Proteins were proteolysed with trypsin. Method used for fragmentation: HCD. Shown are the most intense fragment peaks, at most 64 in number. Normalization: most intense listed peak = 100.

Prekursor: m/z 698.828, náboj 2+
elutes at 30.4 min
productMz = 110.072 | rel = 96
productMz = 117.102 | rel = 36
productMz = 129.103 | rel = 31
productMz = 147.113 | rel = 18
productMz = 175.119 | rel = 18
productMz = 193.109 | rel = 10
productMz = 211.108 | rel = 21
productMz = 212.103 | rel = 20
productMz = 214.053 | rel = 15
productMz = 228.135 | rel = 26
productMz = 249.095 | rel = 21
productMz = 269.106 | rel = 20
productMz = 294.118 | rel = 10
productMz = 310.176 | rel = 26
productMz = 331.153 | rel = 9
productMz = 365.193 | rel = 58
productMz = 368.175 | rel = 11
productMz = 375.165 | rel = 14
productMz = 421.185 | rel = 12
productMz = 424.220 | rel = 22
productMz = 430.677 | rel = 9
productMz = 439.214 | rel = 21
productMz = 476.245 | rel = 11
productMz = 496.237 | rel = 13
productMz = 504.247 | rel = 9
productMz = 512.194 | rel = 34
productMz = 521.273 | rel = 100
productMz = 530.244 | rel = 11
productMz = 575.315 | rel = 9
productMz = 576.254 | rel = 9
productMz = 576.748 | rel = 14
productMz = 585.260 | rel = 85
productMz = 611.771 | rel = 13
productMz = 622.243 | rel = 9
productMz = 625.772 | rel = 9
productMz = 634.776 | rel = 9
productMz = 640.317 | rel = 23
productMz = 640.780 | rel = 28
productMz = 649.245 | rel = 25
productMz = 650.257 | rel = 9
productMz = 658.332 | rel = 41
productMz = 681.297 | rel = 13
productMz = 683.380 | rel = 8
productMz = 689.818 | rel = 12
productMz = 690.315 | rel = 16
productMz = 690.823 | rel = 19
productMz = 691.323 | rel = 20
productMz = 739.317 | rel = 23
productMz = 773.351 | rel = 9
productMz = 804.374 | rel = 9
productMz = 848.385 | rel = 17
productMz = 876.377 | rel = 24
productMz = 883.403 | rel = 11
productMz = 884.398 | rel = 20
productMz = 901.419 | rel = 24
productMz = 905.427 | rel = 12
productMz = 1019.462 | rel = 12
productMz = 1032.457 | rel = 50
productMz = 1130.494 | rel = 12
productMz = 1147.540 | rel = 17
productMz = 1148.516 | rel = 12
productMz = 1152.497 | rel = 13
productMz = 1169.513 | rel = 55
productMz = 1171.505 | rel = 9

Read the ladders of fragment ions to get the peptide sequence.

For the precursor at m/z 698.828 in charge state 2+, the neutral mass is 1395.641 Da.

The y ladder begins at 19.018 (water plus a proton) and is read from the C-terminus:
y1 147.113: +128.095 = K
y2 310.176: +163.063 = Y
y3 424.220: +114.044 = N
y4 521.273: +97.053 = P
y5 658.332: +137.059 = H
y6 773.351: +115.019 = D
y7 901.419: +128.068 = Q
y8 1032.457: +131.038 = M
y9 1169.513: +137.056 = H
From the final y ion to the full peptide (MH+): 227.14 = maybe A + R, or L/I + N, or Q + V; order not shown

We read the b series from the N-terminus, starting from a proton (1.007):
b2 228.135: +227.128 = maybe A + R, or L/I + N, or Q + V; order not shown
b3 365.193: +137.058 = H
b4 496.237: +131.044 = M
b6 739.317: +243.080 = maybe D + Q, or E + N; order not shown
b7 876.377: +137.060 = H

Together the steps give [227.128]HMQDHPNYK, with each open stretch written as its mass.

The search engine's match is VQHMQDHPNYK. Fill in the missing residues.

227.128 = VQ (calculated 227.127)
The whole peptide comes to 1395.635 Da, against 1395.641 measured.

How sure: very high
Peak labels:
  110.072 Imm-H
  129.103 y(1)-H2O+
  147.113 y(1)+
  211.108 b(2)-NH3+
  212.103 internal-PN
  228.135 b(2)+
  269.106 internal-HM
  310.176 y(2)+
  365.193 b(3)+
  375.165 internal-PNY
  424.220 y(3)+
  496.237 b(4)+
  504.247 y(4)-NH3+
  512.194 internal-HMQD
  521.273 y(4)+
  576.254 y(9)-H2O++
  576.748 y(9)-NH3++
  585.260 y(9)++
  625.772 b(10)++
  640.780 y(10)-NH3++
  658.332 y(5)+
  689.818 precursor-H2O++
  690.315 precursor-NH3++
  690.823 precursor-NH3++ 13C
  691.323 precursor-NH3++ 13C2
  739.317 b(6)+
  773.351 y(6)+
  848.385 a(7)+
  876.377 b(7)+
  883.403 y(7)-H2O+
  884.398 y(7)-NH3+
  901.419 y(7)+
  1032.457 y(8)+
  1152.497 y(9)-NH3+
  1169.513 y(9)+